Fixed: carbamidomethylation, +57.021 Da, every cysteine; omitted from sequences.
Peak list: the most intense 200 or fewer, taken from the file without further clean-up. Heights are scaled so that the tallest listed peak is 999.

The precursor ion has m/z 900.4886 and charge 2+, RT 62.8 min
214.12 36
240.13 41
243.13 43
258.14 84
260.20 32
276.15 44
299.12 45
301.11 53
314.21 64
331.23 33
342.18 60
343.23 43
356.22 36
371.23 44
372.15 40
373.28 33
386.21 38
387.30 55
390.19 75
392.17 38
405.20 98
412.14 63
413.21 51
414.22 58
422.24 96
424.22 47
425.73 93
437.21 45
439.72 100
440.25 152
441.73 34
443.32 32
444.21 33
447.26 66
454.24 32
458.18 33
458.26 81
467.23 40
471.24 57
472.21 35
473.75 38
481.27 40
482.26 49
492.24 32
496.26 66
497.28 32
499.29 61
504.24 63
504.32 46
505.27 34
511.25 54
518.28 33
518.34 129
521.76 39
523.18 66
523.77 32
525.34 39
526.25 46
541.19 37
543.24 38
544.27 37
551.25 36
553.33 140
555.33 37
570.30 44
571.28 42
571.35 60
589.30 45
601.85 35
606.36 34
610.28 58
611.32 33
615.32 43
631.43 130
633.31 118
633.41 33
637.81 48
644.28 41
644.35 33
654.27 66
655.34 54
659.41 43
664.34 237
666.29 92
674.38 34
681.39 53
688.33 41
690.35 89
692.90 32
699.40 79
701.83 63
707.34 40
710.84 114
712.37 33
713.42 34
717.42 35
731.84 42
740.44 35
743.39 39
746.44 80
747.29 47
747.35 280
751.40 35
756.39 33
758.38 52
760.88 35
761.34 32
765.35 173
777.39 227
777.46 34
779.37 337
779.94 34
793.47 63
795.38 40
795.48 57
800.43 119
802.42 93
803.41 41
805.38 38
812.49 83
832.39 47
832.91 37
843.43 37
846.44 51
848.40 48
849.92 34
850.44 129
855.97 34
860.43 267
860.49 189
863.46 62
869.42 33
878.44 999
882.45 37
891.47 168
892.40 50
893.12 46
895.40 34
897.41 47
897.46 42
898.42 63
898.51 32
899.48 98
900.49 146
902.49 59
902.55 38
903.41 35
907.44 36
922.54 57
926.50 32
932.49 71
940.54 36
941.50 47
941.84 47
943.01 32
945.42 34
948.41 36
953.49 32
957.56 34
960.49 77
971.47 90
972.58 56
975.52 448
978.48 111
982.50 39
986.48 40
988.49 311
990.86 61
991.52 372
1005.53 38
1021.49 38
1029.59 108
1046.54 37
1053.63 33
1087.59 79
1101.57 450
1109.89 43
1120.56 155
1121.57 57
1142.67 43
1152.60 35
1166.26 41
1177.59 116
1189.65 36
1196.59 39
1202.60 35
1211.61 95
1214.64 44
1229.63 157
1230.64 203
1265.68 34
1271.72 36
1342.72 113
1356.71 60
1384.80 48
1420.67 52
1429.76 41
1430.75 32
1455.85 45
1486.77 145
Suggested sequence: SLLGSIQLQINDLEEK (very strong, 99%)
PTMs: none | Formula: C78H134N20O28 | Monoisotopic mass: 1798.9676 Da | Error: -2.8 ppm | Share of listed intensity explained: 25% | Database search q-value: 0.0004 | Measured neutral mass: 1798.963 Da | Stretches of unproven order: S1-L2, E15-K16
Assigned peaks: 276.15: y2; 405.20: y3; 518.28: y4; 633.31: y5; 747.35: y6; 860.43: y7; 988.49: y8; 1101.57: y9; 1229.63: y10; 615.32: y10²⁺; 1342.72: y11; 1429.76: y12; 1486.77: y13; 800.43: y14²⁺; 314.21: b3; 371.23: b4; 458.26: b5; 571.35: b6; 699.40: b7; 812.49: b8; 940.54: b9; 1053.63: b10; 258.14: y2-H2O; 971.47: y8-NH3; 440.25: b5-H2O; 553.33: b6-H2O; 681.39: b7-H2O; 922.54: b9-H2O; 1265.68: b12-NH3; 343.23: a4; 900.49: precursor²⁺; 386.21: internal GSIQ; 1230.64: y10+i; 1430.75: y12+i

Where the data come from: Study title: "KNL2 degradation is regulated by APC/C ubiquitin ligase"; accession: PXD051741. Sample species: Arabidopsis thaliana. Conditions of this sample: extract: IgG bead affinity purification, in-gel tryptic digest. The protease used was trypsin. Analysis was carried out on maXis.